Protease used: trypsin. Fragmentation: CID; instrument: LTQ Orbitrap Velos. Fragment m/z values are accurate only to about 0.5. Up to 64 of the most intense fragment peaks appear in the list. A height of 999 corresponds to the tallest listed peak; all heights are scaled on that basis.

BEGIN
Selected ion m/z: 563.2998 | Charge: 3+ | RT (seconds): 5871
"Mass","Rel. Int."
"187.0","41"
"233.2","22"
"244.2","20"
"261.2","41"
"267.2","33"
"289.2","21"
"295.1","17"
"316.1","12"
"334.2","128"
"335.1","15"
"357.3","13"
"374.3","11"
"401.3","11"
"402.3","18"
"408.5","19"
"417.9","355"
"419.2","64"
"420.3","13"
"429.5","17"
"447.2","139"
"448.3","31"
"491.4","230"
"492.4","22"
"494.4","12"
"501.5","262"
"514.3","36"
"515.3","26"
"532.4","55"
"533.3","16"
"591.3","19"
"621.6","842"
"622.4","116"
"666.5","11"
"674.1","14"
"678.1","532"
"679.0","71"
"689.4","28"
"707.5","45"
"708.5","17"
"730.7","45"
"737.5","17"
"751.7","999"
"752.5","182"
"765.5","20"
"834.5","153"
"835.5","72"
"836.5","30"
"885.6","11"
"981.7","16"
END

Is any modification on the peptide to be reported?
No modification to report.

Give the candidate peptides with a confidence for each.
GEFLIFFPGDAHLPK - 99%

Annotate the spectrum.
{"b2": 187.0, "y2": 244.2, "b3": 334.2, "y8^2": 417.9, "b4": 447.2, "b4 isotope": 448.3, "y9^2": 491.4, "y13^3": 501.5, "a5": 532.4, "y11^2": 621.6, "y12^2": 678.1, "b6-H2O": 689.4, "b6": 707.5, "b6 isotope": 708.5, "y7": 737.5, "y13^2": 751.7, "y8": 834.5, "y8 isotope": 835.5}

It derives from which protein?
YhcH/YjgK/YiaL family protein (mhp136, Q601R5, Mesomycoplasma hyopneumoniae), residues 163 to 177.

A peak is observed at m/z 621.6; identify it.
The ion y11^2 accounts for m/z 621.6: the last 11 residues (IFFPGDAHLPK), charge 2+.

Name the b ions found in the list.
b2, b3, b4 and b6.